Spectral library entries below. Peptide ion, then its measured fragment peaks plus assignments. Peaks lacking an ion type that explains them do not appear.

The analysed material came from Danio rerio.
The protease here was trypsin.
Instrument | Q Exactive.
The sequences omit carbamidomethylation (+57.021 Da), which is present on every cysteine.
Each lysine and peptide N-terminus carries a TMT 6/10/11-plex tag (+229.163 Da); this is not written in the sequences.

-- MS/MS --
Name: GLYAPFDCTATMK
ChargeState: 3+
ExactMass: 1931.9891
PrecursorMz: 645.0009
m/z,relative abundance [%],assignment
104.053,3,immonium M
120.081,7,immonium F
133.043,9,immonium C(cam)
136.076,4,immonium Y
173.092,3,int TA
230.171,30,intact tag
287.192,12,b1
360.155,27,int PFD
372.281,13,a2
376.276,49,y1
400.276,32,b2
507.317,33,y2
535.344,20,a3
563.339,59,b3
606.383,13,a4
608.365,26,y3
634.377,100,b4
661.391,4,y4-H2O
679.400,15,y4
780.450,7,y5
878.501,3,b6
993.525,12,b7
Conf.: 0.99

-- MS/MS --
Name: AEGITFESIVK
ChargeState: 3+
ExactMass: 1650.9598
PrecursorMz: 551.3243
m/z,relative abundance [%],assignment
120.081,100,immonium F
230.171,29,intact tag
301.208,6,b1
376.276,53,y1
475.345,61,y2
487.273,48,b3
572.362,25,a4
600.355,22,b4
675.462,9,y4
683.392,30,b5-H2O
701.405,30,b5
Conf.: 0.99